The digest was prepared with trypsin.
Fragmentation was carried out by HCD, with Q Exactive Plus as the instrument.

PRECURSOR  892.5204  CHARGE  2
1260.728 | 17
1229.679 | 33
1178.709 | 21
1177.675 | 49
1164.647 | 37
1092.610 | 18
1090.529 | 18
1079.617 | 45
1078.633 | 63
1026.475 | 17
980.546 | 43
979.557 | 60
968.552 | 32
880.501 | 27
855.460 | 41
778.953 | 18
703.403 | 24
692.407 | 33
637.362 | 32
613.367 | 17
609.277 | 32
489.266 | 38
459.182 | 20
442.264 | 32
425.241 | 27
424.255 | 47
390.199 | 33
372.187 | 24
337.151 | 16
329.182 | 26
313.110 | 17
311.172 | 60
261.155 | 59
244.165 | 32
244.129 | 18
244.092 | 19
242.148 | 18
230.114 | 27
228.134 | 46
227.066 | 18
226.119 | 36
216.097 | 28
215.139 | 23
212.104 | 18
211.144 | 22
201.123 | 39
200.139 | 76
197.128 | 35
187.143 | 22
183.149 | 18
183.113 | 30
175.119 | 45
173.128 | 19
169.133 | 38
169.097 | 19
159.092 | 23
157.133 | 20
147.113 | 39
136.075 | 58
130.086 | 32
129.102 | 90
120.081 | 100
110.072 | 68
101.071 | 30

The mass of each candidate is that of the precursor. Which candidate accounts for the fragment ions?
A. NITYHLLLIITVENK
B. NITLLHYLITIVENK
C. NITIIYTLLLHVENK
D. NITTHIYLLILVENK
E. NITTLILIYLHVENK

Option B. Count the b and y ions that match: 10 for A, 14 for B, 9 for C, 7 for D and 7 for E.

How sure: 0.99
Fragment assignments: 147.113 = y1+, 261.155 = y2+, 390.199 = y3+, 489.266 = y4+, 703.403 = y6+, 1092.610 = y9+, 1229.679 = y10+, 778.953 = y13++, 228.134 = b2+, 329.182 = b3+, 442.264 = b4+, 692.407 = b6+, 855.460 = b7+, 968.552 = b8+, 129.102 = y1-H2O+, 130.086 = y1-NH3+, 244.129 = y2-NH3+, 372.187 = y3-H2O+, 311.172 = b3-H2O+, 424.255 = b4-H2O+, 425.241 = b4-NH3+, 200.139 = a2+, 187.143 = IT-CO internal, 197.128 = IT-H2O internal, 215.139 = IT internal, 216.097 = EN-CO internal, 244.092 = EN internal, 110.072 = Imm-H, 136.075 = Imm-Y